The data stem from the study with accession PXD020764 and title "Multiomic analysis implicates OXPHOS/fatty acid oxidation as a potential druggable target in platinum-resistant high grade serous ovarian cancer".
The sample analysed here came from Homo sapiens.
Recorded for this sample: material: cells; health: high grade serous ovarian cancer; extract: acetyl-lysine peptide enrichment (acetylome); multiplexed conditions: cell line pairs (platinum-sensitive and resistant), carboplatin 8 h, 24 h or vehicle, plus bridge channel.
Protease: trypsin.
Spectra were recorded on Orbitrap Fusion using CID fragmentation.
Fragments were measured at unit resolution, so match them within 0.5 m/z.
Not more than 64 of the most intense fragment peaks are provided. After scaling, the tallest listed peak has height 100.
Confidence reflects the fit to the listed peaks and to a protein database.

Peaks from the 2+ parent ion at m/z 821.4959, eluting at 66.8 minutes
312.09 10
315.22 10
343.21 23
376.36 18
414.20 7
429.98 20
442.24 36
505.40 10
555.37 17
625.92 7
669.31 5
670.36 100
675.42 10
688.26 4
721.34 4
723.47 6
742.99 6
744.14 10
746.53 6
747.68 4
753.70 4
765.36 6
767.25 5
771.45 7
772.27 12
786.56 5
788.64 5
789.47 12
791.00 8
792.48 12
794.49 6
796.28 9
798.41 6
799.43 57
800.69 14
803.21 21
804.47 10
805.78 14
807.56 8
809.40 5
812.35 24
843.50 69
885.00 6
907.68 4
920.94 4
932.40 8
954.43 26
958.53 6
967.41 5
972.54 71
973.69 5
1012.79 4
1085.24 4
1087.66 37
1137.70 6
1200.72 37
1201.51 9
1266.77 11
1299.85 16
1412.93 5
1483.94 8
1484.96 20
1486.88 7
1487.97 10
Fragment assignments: 376.36 [y1 +K(+229.16)] | 505.40 [y2 +E] | 675.42 [y3 +K(+42.01)] | 746.53 [y4 +A] | 843.50 [y5 +P] | 972.54 [y6 +E] | 1087.66 [y7 +D] | 1200.72 [y8 +I] | 1299.85 [y9 +V] | 343.21 [b1 +(+229.16)-L] | 442.24 [b2 +V] | 555.37 [b3 +I] | 670.36 [b4 +D] | 799.43 [b5 +E] | 967.41 [b7 +PA] | 1137.70 [b8 +K(+42.01)] | 1266.77 [b9 +E] | 954.43 [y6-H2O] | 315.22 [a1] | 414.20 [a2] | 771.45 [a5] | 812.35 [prec-H2O^2] | 973.69 [y6 iso1]
Call: (+229.16)-LVIDEPAK(+42.01)EK(+229.16) (very high, 99%)
Molecular formula: C69[13C]8H130N14[15N]2O22 | Cleavages seen: 9 of 9 | Protein's organism: Homo sapiens | Observed mass: 1640.977 Da | Order not shown by the fragments: none